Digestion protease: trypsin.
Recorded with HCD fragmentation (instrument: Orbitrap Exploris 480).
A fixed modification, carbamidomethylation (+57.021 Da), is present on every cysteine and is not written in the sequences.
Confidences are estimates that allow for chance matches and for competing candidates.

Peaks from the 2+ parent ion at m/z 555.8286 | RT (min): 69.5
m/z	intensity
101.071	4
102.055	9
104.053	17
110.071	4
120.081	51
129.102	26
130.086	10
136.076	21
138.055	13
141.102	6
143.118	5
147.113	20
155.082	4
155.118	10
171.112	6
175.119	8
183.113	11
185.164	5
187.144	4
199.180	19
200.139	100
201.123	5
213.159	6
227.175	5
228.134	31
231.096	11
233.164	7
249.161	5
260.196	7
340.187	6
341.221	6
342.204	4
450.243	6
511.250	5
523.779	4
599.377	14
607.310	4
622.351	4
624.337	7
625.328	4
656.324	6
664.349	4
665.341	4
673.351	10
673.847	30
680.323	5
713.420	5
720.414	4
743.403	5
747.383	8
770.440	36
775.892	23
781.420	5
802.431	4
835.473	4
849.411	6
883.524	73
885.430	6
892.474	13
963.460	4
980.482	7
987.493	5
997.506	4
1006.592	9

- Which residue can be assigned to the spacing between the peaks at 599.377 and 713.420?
  The spacing of 114.043 matches asparagine (N), whose residue mass is 114.043.

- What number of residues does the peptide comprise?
  Residues: 10.

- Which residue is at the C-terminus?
  Lysine, K.

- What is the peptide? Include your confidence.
  NILGNPELLK - very strong, 99%

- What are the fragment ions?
  147.113	y1
260.196	y2
599.377	y5
713.420	y6
770.440	y7
883.524	y8
228.134	b2
341.221	b3
129.102	y1-H2O
130.086	y1-NH3
200.139	a2
340.187	int(PEL)
102.055	imm E